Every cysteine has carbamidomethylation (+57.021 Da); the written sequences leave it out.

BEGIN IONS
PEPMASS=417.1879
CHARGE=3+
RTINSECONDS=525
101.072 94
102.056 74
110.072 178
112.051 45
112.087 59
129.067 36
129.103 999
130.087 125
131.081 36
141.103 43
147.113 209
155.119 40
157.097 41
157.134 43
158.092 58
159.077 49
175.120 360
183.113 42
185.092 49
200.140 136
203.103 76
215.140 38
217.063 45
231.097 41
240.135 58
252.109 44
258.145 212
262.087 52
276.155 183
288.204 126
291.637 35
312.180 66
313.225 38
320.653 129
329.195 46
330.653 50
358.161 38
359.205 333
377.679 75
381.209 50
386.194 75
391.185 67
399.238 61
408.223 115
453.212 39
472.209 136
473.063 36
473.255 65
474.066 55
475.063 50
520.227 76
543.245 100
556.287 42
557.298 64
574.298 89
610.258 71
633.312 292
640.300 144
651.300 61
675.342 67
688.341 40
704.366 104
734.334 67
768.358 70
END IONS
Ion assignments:
| m/z | ion |
|---|---|
| 175.120 | y1 |
| 312.180 | y2 |
| 472.209 | y3 |
| 543.245 | y4 |
| 640.300 | y5 |
| 320.653 | y5^2+ |
| 768.358 | y7 |
| 453.212 | y8^2+ |
| 231.097 | b2 |
| 610.258 | b6 |
| 158.092 | y1-NH3 |
| 203.103 | a2 |
| 240.135 | int APA |
| 102.056 | immonium E |
| 110.072 | immonium H |
| 112.087 | immonium R-NH3 |
ID: TENHGAPACHR
ID confidence: almost certain
Mods: only the fixed ones
Error: +0.1 ppm
Cleavages seen: 8 of 10
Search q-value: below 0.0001
Protein: Tyrosyl-DNA phosphodiesterase 1 (TDP1, Q9NUW8)
Position in protein: 127-137
Neutral mass: 1248.542 Da
Stretches of unproven order: T1-E2, G5-A6

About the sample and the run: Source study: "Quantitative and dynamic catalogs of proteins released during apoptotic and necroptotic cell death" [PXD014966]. The sample was taken from Homo sapiens. The sample: time: 1 h; method: label-free. Digested with trypsin. Fragmentation type: HCD.